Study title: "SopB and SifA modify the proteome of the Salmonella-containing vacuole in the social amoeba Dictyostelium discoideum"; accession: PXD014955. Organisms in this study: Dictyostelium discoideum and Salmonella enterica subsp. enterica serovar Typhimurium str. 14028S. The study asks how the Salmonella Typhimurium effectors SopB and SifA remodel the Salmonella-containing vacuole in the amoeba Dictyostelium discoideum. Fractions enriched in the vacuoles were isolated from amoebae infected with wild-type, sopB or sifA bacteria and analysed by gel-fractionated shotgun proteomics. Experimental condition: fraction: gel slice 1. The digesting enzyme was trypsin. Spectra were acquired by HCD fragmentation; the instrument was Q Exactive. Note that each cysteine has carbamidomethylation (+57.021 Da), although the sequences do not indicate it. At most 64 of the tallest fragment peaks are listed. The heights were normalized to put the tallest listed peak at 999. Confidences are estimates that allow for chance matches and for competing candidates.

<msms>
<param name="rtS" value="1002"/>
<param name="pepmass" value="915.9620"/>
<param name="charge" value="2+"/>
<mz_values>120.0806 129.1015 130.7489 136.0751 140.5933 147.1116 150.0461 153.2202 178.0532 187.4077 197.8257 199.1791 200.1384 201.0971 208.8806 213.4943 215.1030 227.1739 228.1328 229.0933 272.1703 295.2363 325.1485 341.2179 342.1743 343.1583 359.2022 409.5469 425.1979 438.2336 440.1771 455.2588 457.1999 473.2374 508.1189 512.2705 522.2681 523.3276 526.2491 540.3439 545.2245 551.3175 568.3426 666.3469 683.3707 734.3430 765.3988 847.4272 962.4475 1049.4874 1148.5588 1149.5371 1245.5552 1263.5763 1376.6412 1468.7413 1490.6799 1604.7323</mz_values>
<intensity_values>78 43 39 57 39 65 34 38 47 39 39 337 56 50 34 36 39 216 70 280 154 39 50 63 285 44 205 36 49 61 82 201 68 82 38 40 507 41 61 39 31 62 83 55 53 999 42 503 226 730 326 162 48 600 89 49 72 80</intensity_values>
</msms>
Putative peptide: IINNLDVSDIPDYSPR
Conf.: secure
PTMs: none
Calculated monoisotopic mass: 1829.9159 Da
Error: -3.5 ppm
Intensity explained: 81%
Backbone bonds with an ion: 12 of 15
Organism: Dictyostelium discoideum
Fragment matches:
272.1703: y2
359.2022: y3
522.2681: y4
734.3430: y6
847.4272: y7
962.4475: y8
1049.4874: y9
1148.5588: y10
1263.5763: y11
1604.7323: y14
227.1739: b2
341.2179: b3
455.2588: b4
568.3426: b5
683.3707: b6
342.1743: y3-NH3
1245.5552: y11-H2O
438.2336: b4-NH3
551.3175: b5-NH3
666.3469: b6-NH3
199.1791: a2
540.3439: a5
200.1384: internal-IN-CO
201.0971: internal-NN-CO
215.1030: internal-DV
228.1328: internal-IN
229.0933: internal-NN
343.1583: internal-NLD
457.1999: internal-NNLD
136.0751: imm(Y)